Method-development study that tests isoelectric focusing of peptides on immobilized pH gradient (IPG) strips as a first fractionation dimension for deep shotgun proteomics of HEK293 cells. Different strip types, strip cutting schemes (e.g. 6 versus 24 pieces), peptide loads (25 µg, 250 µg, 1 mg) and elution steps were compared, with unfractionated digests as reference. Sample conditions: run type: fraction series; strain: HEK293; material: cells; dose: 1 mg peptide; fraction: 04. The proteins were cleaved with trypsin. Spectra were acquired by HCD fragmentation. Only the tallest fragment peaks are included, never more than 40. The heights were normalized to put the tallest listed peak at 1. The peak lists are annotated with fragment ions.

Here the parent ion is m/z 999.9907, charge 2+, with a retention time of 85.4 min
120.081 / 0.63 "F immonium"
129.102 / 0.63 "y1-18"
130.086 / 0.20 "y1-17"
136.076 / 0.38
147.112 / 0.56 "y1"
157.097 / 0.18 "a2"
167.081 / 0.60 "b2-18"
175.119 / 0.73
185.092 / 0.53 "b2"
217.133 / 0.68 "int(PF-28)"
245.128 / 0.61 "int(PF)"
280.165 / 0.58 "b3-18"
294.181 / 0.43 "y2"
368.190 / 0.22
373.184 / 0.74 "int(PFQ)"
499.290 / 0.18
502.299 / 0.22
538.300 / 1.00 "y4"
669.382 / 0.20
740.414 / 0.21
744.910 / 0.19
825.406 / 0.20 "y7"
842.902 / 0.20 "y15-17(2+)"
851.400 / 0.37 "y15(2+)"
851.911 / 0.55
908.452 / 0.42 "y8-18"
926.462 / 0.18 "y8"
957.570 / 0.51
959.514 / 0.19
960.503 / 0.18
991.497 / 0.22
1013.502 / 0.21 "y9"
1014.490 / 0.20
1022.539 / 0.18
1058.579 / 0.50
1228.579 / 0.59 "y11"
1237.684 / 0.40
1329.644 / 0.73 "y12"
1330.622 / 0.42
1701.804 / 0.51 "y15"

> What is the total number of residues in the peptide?
Residues: 18.

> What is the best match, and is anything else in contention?
PSLPFQTSQSTGTEPFFK
Estimated confidence: 0.99

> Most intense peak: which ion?
m/z 538.300 is identified as y4, representing the last 4 residues (PFFK), charge 1+.

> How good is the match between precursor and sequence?
With a calculated m/z of 999.9940, the error comes to -3.3 ppm.